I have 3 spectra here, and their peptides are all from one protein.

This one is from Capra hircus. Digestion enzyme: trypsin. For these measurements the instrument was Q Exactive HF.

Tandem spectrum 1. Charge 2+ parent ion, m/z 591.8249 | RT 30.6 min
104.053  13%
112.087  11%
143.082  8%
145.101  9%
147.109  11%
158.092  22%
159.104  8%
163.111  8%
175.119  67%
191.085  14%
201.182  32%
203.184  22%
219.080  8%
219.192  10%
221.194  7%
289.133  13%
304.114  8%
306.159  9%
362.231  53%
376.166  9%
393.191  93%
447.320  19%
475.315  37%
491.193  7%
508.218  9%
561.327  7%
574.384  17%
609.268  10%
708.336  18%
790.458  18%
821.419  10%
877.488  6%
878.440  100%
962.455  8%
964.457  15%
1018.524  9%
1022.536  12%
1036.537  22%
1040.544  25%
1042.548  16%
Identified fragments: y1 +R at 175.119; y2 +M at 306.159; y3 +S at 393.191; y4 +D at 508.218; y5 +T at 609.268; y6 +V at 708.336; y7 +I at 821.419; b1 +[iTRAQ8plex]-G at 362.231; b2 +I at 475.315; b3 +V at 574.384; b5 +TD at 790.458; b6 +S at 877.488; y1-NH3 at 158.092; y2-NH3 at 289.133; y3-NH3 at 376.166; y4-NH3 at 491.193; a2 at 447.320; SM-CO internal at 191.085; SM internal at 219.080; TDS internal at 304.114; immonium M at 104.053; immonium R-NH3 at 112.087
Possible sequences:
  [iTRAQ8plex]-GIVTDSMR (99%)

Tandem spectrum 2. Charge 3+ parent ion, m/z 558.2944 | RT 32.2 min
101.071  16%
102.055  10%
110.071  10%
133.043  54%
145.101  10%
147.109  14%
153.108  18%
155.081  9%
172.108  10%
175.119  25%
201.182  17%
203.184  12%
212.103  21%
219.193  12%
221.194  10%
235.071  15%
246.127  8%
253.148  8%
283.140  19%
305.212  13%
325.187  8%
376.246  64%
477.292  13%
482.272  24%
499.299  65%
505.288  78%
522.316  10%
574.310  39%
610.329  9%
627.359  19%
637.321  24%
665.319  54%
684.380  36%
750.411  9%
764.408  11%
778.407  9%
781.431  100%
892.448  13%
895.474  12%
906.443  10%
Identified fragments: y1 +R at 175.119; y4 +PNI at 499.299; y5 +Q at 627.359; y6 +G at 684.380; y7 +P at 781.431; y8 +N at 895.474; b1 +[iTRAQ8plex]-A at 376.246; b2 +E at 505.288; b3 +C[Carbamidomethyl] at 665.319; b4 +L at 778.407; b5 +N at 892.448; y4-NH3 at 482.272; y5-NH3 at 610.329; y7-NH3 at 764.408; a2 at 477.292; a3 at 637.321; a4 at 750.411; PG internal at 155.081; NP internal at 212.103; PGQ internal at 283.140; LNP internal at 325.187; immonium Q at 101.071; immonium E at 102.055; immonium C(cam) at 133.043; cleaved tag at 305.212
Possible sequences:
  [iTRAQ8plex]-AEC[Carbamidomethyl]LNPGQPNIR (99%)

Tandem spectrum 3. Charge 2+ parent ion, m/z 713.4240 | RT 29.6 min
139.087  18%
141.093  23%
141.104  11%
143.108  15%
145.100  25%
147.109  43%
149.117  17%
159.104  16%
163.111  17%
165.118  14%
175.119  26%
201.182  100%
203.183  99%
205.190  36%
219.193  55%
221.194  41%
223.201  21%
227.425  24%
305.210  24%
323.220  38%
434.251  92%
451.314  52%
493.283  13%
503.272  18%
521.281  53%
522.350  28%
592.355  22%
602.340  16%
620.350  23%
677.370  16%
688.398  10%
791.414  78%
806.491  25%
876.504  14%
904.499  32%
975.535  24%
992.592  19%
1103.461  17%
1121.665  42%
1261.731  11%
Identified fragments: y1 +K[iTRAQ8plex] at 451.314; y2 +A at 522.350; y5 +GNL at 806.491; y7 +SV at 992.592; b1 +[iTRAQ8plex]-E at 434.251; b2 +S at 521.281; b3 +V at 620.350; b4 +G at 677.370; b5 +N at 791.414; b6 +L at 904.499; b7 +A at 975.535; b2-H2O at 503.272; b3-H2O at 602.340; a2 at 493.283; a3 at 592.355; a6 at 876.504; cleaved tag at 305.210
Possible sequences:
  [iTRAQ8plex]-ESVGNLAK[iTRAQ8plex] (99%)

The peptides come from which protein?
Nidogen-1 (NID1, A0A452FG20).

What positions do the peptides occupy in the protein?
ESVGNLAK (244-251), GIVTDSMR (1073-1080), AECLNPGQPNIR (1138-1149).

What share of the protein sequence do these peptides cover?
28 of 1252 amino acid residues (2%).